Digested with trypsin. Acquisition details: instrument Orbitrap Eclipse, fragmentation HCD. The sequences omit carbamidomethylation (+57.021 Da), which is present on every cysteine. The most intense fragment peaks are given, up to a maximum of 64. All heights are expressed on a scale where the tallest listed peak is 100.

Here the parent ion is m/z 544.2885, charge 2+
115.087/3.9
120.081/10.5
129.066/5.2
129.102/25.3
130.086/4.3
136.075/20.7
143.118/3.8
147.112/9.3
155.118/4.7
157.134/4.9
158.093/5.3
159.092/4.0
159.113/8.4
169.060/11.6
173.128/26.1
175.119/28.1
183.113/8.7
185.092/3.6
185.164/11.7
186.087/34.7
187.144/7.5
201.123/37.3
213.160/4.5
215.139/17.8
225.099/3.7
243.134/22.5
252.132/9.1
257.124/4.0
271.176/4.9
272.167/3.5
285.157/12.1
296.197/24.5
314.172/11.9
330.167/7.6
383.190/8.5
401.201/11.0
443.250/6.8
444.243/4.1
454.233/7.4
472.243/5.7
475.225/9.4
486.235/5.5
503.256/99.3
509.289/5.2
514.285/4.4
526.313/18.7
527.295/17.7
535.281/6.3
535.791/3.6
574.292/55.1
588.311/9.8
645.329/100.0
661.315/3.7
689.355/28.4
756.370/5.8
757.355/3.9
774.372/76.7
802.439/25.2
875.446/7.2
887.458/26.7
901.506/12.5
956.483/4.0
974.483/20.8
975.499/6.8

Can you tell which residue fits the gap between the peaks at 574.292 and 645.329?
The gap comes to 71.037. The residue that fits is alanine (A), residue mass 71.037.

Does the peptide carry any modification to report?
No modifications to list.

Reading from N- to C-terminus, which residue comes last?
Arginine (R).

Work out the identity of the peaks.
175.119 -> y1 +R | 503.256 -> y5 | 252.132 -> y5^2 | 574.292 -> y6 +A | 645.329 -> y7 +A | 774.372 -> y8 +E | 887.458 -> y9 +L | 974.483 -> y10 +S | 201.123 -> b2 +LS | 443.250 -> b4 +LE | 514.285 -> b5 +A | 158.093 -> y1-17 | 486.235 -> y5-17 | 956.483 -> y10-18 | 183.113 -> b2-18 | 296.197 -> b3-18 | 173.128 -> a2 | 535.281 -> prec-18^2 | 185.092 -> int PS | 215.139 -> int LE-28 | 243.134 -> int LE | 314.172 -> int LEA | 330.167 -> int SLE | 401.201 -> int SLEA

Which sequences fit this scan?
LSLEAAPSGSR (confidence 99%)

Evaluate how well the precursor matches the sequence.
The calculated value is m/z 544.2907, and the resulting error is -4.1 ppm.